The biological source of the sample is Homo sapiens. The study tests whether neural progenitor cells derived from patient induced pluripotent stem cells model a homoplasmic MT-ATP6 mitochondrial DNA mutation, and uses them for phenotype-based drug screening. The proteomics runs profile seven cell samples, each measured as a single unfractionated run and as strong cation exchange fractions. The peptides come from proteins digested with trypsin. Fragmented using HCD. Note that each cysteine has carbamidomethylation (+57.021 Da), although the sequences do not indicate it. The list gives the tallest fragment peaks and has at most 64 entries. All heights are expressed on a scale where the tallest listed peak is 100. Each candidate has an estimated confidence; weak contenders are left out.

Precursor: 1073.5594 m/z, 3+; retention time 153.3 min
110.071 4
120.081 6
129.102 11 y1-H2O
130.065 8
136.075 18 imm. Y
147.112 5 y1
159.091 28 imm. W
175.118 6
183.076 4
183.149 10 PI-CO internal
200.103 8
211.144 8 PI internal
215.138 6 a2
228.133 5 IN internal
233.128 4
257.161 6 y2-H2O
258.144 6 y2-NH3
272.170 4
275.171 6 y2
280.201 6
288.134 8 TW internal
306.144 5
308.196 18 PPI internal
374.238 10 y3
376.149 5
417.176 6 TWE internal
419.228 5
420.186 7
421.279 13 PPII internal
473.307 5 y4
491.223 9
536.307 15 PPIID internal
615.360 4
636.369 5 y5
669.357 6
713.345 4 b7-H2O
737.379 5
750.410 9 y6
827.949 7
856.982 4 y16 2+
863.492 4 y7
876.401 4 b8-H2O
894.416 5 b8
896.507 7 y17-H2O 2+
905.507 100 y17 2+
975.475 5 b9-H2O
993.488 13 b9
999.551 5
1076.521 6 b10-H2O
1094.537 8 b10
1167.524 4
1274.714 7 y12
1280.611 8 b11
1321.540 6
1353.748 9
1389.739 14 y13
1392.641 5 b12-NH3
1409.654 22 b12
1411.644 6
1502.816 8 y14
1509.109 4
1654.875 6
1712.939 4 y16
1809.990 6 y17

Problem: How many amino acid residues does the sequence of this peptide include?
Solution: 29 residues long.

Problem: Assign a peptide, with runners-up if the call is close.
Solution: {"EISKDSAYVTWEPPIIDGGSPIINYVVQK": "almost certain"}